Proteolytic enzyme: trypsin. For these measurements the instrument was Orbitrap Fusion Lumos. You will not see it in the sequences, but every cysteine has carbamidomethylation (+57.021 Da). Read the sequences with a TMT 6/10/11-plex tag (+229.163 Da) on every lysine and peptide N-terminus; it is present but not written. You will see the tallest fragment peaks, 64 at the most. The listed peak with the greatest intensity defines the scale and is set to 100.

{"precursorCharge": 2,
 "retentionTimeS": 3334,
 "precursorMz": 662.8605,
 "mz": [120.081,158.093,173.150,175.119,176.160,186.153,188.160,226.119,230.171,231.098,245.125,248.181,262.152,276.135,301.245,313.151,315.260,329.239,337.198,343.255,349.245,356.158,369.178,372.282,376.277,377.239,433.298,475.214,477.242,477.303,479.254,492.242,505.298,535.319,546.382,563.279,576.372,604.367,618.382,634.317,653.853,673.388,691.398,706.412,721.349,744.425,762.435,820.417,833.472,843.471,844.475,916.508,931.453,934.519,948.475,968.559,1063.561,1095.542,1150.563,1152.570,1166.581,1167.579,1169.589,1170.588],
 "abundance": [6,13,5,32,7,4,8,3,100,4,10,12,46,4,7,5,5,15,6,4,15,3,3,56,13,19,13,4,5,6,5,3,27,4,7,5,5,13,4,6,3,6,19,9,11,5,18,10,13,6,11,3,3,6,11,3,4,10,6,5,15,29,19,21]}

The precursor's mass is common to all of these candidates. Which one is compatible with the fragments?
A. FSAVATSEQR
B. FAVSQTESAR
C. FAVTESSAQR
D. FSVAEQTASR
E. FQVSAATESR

FQVSAATESR, option E. Count the b and y ions that match: 3 for A, 5 for B, 3 for C, 5 for D and 16 for E.

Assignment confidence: secure
Fragment ions:
| m/z | ion |
|---|---|
| 120.081 | Imm-F |
| 158.093 | y1-NH3 |
| 175.119 | y1 |
| 230.171 | whole tag |
| 231.098 | internal-TE |
| 245.125 | y2-NH3 |
| 262.152 | y2 |
| 349.245 | a1 |
| 377.239 | b1 |
| 475.214 | y4-NH3 |
| 477.303 | a2 |
| 492.242 | y4 |
| 505.298 | b2 |
| 563.279 | y5 |
| 576.372 | a3 |
| 604.367 | b3 |
| 634.317 | y6 |
| 653.853 | p-H2O++ |
| 673.388 | b4-H2O |
| 691.398 | b4 |
| 721.349 | y7 |
| 744.425 | b5-H2O |
| 762.435 | b5 |
| 820.417 | y8 |
| 833.472 | b6 |
| 916.508 | b7-H2O |
| 931.453 | y9-NH3 |
| 934.519 | b7 |
| 948.475 | y9 |
| 1063.561 | b8 |